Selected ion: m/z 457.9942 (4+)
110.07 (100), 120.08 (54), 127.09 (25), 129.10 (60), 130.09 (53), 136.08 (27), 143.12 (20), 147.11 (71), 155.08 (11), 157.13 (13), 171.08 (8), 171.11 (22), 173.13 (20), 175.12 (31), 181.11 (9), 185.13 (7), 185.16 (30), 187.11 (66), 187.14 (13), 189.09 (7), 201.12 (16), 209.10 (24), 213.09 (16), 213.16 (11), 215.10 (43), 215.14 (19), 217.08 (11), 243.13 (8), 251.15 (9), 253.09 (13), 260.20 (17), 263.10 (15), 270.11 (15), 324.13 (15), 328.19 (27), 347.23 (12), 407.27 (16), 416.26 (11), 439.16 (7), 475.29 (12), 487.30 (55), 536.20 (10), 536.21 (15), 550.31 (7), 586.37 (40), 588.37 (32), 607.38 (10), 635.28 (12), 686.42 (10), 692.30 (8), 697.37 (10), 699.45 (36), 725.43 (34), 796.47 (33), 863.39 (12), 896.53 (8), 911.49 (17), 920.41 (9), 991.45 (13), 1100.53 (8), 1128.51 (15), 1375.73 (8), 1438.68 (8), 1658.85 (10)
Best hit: LGPN(deam)AHDVIDAHLQSIK, probability 90%
PTMs: deamidation on N4
Mass error: -0.1 ppm
Matched intensity: 43%
Bonds covered: 10 of 16
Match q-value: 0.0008
Order not fixed by the main ion series: L1-G2, P3-A5, H6-I9
Fragment matches: immonium H (110.07), y1 (147.11), y1-H2O (129.10), y1-NH3 (130.09), y6 (725.43), y7 (796.47), y5 (588.37), int DVI (328.19), b2 (171.11), a2 (143.12), y8 (911.49), y2 (260.20), int N(deam)AH (324.13), int PN(deam)AHD (536.21), int GPN(deam) (270.11), int PN(deam)AHDV (635.28), y3 (347.23), y4 (475.29), y15 (1658.85), y12 (1375.73), int N(deam)AHD (439.16)

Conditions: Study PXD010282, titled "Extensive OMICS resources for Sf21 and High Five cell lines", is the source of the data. The study covers Spodoptera frugiperda and Trichoplusia ni. Recorded for this sample: strain: Sf21; material: cells; extract: tryptic peptides, high pH reversed-phase prefractionated; method: MaxQuant Andromeda peak list, HCD FTMS. Proteins were proteolysed with trypsin. Multiply charged fragments may be listed at their singly charged m/z, since the data were charge-deconvoluted.